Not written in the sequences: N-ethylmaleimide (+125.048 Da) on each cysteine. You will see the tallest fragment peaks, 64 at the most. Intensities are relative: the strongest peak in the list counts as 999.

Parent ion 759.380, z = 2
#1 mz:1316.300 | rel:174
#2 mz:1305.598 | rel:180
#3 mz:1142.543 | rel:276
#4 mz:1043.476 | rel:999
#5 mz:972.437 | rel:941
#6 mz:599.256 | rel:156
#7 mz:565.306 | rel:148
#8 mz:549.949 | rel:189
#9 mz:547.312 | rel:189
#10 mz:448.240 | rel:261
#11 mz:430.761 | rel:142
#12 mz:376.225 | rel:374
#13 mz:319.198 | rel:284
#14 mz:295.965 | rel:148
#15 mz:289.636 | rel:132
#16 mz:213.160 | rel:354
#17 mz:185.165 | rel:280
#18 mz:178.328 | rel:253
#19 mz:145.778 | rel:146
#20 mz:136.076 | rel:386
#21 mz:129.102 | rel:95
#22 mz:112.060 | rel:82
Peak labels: imm(Y) at 136.08, a2 at 185.17, b2 at 213.16, b3 at 376.23, y9 at 972.44, y10 at 1043.48, y11 at 1142.54, y12 at 1305.60
Potential peptides:
1) VLYVAGGAAQNCAR 90%
PTMs: only the fixed ones
Share of listed intensity explained: 61%
Residues whose order the peaks leave open: V1-L2, G6-R14

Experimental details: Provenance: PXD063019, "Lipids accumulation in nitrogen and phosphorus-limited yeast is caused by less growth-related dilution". The study's record names Yarrowia lipolytica and Rhodotorula toruloides. Sample conditions: strain: IFO0880; material: cells; method: label-free data-dependent acquisition, Orbitrap Fusion Lumos. The digesting enzyme was trypsin. These are HCD spectra.